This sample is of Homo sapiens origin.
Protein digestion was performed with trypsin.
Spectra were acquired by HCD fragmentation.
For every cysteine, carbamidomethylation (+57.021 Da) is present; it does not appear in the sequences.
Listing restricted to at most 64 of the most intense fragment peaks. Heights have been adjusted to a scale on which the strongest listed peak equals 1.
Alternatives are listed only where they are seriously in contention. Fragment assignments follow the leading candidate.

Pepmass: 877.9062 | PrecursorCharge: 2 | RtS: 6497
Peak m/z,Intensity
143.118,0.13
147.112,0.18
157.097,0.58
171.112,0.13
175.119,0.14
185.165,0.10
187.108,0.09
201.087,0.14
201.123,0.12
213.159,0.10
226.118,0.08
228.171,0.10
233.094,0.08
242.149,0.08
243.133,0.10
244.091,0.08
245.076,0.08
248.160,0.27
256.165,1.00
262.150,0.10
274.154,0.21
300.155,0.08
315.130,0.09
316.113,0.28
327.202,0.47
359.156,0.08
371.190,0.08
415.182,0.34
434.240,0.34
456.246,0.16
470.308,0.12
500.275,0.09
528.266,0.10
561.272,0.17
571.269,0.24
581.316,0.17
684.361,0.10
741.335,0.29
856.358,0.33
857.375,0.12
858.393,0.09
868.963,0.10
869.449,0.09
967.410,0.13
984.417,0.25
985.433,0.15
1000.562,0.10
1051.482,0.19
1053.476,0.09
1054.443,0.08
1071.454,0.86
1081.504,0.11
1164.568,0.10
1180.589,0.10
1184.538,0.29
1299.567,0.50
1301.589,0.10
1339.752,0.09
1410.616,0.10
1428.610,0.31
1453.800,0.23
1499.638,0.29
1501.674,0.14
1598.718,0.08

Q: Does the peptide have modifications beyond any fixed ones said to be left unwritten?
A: Yes, report carbamylation on the N-terminus.

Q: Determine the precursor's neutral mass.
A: The neutral mass is 1753.798 Da, from (m/z − 1.00728) × 2.

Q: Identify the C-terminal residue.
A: Lysine, symbol K.

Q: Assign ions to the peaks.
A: 143.12 -> int VA-CO | 147.11 -> y1 | 157.10 -> b1 | 171.11 -> int VA | 201.09 -> int AE | 201.12 -> int LS | 228.17 -> a2 | 244.09 -> int QD | 245.08 -> int ED | 248.16 -> y2 | 256.17 -> b2 | 300.16 -> int VAE | 316.11 -> int AED | 327.20 -> b3 | 415.18 -> int VAED | 434.24 -> y3 | 456.25 -> b4 | 571.27 -> b5 | 581.32 -> y4 | 684.36 -> b6 | 741.34 -> y5 | 856.36 -> y6 | 967.41 -> y7-NH3 | 984.42 -> y7 | 1054.44 -> y8-NH3 | 1071.45 -> y8 | 1184.54 -> y9 | 1299.57 -> y10 | 1410.62 -> y11-H2O | 1428.61 -> y11 | 1499.64 -> y12 | 1598.72 -> y13

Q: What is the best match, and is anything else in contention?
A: {"[Carbamyl]-LVAEDLSQDCFWTK": "99%"}